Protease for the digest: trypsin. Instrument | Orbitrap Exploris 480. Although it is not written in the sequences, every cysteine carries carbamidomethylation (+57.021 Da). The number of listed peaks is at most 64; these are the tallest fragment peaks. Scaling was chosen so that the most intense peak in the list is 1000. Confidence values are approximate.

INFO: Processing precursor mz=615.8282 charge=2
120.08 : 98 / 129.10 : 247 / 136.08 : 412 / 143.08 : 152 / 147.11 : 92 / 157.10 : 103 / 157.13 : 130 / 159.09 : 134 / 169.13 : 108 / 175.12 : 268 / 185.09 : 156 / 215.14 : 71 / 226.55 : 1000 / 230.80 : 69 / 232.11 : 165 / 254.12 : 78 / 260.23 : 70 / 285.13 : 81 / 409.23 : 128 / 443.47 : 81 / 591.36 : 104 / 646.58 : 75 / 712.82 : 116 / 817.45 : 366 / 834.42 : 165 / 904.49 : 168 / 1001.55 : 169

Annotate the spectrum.
y1 = 175.12; y5 = 591.36; y7 = 817.45; y7^2 = 409.23; y8 = 904.49; y9 = 1001.55; b2 = 143.08; imm F = 120.08

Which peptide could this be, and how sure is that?
AASPSPEFIVGR, probability 99%

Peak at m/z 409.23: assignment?
m/z 409.23, ion y7^2, the last 7 residues (PEFIVGR), charge 2+.